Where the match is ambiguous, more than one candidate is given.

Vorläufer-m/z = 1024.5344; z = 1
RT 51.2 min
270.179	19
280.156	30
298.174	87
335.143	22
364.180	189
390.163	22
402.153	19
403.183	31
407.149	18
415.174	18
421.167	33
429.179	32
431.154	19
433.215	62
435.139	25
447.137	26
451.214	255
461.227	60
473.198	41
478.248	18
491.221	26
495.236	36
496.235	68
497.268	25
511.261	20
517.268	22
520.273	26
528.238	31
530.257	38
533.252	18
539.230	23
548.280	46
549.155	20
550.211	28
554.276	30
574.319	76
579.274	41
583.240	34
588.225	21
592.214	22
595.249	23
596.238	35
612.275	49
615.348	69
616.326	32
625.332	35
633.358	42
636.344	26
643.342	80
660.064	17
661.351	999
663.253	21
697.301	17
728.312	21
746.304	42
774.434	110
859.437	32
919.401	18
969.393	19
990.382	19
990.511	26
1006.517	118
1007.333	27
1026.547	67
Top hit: SYLPISPTF
Probability correct: 0.99
Calculated monoisotopic mass: 1023.5277 Da | Explained intensity: 57% | Cleavages seen: 6 of 8 | Protein's organism: Homo sapiens | Precursor neutral mass: 1023.527 Da | Order not shown by the fragments: S1-Y2, P7-T8
Annotated peaks: {"internal PIS": 298.174, "b3": 364.180, "y4": 451.214, "b4": 461.227, "b5": 574.319, "a6": 633.358, "b6-H2O": 643.342, "b6": 661.351, "y7": 774.434, "b8": 859.437, "parent-H2O": 1006.517}

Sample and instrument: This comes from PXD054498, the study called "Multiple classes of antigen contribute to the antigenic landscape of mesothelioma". The sample was taken from Homo sapiens. Sample details: material: pleural effusion cells; clinical group: epithelioid malignant pleural mesothelioma; extract: HLA class I peptides (W6/32 immunoprecipitation). The peptides went into the measurement without being digested by a protease. Instrument: Bruker Daltonics timsTOF series.